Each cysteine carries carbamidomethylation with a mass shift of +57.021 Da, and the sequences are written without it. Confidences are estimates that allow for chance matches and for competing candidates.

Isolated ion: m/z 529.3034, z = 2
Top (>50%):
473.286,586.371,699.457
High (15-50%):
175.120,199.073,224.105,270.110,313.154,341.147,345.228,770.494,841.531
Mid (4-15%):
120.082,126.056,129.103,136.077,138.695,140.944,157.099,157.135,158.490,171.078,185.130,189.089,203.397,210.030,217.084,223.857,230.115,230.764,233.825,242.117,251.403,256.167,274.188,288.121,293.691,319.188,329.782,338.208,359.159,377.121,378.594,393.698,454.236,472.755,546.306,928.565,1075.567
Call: ESAALLQAVR (99%)
Mods: none | Formula: C45H80N14O15 | Error: -0.5 ppm | Intensity explained: 75% | Protein match: Spectrin beta chain, non-erythrocytic 1 isoform X1 (LOC113507246, A0A7E5WZP3) | Residues: 1619-1628 | Species: Trichoplusia ni | Stretches of unproven order: none
Annotated peaks:
mz,ion
157.135,internal AL-CO
175.120,y1+
185.130,internal AL
189.089,a2+
199.073,b2-H2O+
217.084,b2+
230.115,internal SAA
256.167,internal AAL
270.110,b3-H2O+
274.188,y2+
288.121,b3+
293.691,y5++
341.147,b4-H2O+
345.228,y3+
359.159,b4+
454.236,b5-H2O+
473.286,y4+
586.371,y5+
699.457,y6+
770.494,y7+
841.531,y8+
928.565,y9+

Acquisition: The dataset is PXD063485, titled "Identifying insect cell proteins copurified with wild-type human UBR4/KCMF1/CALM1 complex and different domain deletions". The biological material was derived from Trichoplusia ni. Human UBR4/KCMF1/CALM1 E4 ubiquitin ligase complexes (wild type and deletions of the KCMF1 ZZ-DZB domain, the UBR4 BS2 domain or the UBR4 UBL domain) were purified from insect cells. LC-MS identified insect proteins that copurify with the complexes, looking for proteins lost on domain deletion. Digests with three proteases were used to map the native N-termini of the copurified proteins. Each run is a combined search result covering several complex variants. Protease: trypsin. The instrument in this experiment was Orbitrap Exploris 480; ions were fragmented by HCD.